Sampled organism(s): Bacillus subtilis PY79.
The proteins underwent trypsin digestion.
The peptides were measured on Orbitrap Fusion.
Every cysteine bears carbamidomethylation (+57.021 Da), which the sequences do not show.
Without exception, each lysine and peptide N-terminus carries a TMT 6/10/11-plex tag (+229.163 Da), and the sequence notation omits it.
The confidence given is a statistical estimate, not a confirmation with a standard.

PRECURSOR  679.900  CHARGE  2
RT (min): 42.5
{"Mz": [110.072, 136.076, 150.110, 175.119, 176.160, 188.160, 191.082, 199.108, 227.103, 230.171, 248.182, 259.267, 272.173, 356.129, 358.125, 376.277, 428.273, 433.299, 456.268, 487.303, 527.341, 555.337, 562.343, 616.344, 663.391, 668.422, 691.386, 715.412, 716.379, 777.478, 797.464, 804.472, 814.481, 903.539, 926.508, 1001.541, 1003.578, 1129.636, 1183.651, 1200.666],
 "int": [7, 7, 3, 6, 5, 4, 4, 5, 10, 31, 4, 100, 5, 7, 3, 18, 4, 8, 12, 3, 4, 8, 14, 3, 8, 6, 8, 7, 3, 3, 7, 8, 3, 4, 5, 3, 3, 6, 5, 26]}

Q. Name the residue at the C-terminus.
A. Lysine, written K.

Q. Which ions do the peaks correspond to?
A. 230.171 intact tag; 376.277 y1; 428.273 a2; 433.299 y2; 456.268 b2; 527.341 a3; 555.337 b3; 562.343 y3; 668.422 b4; 691.386 y4; 797.464 b5; 804.472 y5; 903.539 y6; 926.508 b6

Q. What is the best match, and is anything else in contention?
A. PEVIEEGK
Confidence: firm, 99%
Other possibilities: none

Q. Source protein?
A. Spore coat protein SA (cotSA, P46915), residues 310 to 317.

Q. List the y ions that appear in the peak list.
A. y1, y2, y3, y4, y5 and y6.